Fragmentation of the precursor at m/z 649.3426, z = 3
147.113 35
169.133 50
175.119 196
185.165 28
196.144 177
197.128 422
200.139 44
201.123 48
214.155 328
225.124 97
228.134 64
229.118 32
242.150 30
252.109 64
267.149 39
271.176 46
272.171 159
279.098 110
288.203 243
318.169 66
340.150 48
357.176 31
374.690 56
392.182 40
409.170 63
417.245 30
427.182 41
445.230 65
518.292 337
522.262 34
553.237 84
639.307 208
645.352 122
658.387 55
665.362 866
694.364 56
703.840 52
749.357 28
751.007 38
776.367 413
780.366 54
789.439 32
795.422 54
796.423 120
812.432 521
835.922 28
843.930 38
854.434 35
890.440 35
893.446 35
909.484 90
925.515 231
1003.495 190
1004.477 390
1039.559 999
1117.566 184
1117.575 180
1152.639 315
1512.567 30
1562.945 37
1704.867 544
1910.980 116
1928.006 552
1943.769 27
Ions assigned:
- y1, 175.12
- internal-IN-CO, 200.14
- internal-ID-CO, 201.12
- a2, 214.16
- b2-NH3, 225.12
- internal-IN, 228.13
- internal-ID, 229.12
- b2, 242.15
- internal-NH, 252.11
- y2-NH3, 271.18
- y2, 288.20
- b3-NH3, 340.15
- b3, 357.18
- y3, 417.25
- b4-NH3, 427.18
- b8-H2O++, 445.23
- y4, 518.29
- b6-H2O, 639.31
- y10++, 645.35
- y5, 665.36
- b7-H2O, 776.37
- y13++, 795.42
- y6, 812.43
- y14-H2O++, 843.93
- b8-NH3, 890.44
- y15++, 909.48
- y7, 925.52
- b9-H2O, 1003.50
- b9-NH3, 1004.48
- y8, 1039.56
- b10-NH3, 1117.57
- y9, 1152.64
- y14, 1704.87
Candidate: QIDSVNHINLFFTELR (confidence 99%)
Bonds covered: 13 of 15
Source protein: Elongator complex protein 1 (Elp1, Q7TT37)
Species: Mus musculus
Stretches of unproven order: S4-N6

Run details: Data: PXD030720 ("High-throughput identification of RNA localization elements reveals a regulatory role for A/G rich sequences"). The specimen is from Mus musculus. Conditions of this sample: material: RNA pull-down eluate from differentiated neuronal cell lysate; extract: desthiobiotinylated RNA affinity purification. The proteins underwent trypsin digestion. Mass spectrometer: Q Exactive HF. Fragment peaks have been charge-reduced to 1+ wherever their charge could be determined.